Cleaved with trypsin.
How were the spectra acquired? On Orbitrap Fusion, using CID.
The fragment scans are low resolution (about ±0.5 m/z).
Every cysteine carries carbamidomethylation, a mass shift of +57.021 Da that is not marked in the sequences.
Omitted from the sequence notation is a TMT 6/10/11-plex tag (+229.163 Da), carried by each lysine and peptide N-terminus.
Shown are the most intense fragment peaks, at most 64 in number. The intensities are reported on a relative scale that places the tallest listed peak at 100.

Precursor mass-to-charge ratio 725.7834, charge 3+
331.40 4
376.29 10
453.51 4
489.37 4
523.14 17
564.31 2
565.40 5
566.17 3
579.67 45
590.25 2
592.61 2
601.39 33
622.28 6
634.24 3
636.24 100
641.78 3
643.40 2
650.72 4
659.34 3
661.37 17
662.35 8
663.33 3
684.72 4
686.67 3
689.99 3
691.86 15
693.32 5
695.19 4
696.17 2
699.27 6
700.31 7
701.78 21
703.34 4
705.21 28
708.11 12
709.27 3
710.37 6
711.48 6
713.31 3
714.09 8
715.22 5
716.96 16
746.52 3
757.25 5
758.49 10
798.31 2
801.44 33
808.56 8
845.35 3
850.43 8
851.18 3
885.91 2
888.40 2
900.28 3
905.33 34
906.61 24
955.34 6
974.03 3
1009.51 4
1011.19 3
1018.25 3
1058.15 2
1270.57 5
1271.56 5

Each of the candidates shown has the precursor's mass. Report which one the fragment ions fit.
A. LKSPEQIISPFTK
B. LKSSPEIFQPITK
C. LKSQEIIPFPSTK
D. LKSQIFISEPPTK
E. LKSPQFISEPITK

Candidate C. Matched b and y ions per candidate: 7 for A, 6 for B, 18 for C, 6 for D and 6 for E.

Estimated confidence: 99%
Peak assignments: 376.29 -> y1+ +K, 564.31 -> y3+ +ST, 661.37 -> y4+ +P, 808.56 -> y5+ +F, 905.33 -> y6+ +P, 523.14 -> b5++, 579.67 -> b6++ +I, 636.24 -> b7++ +I, 643.40 -> y4-H2O+, 662.35 -> y4+ isotope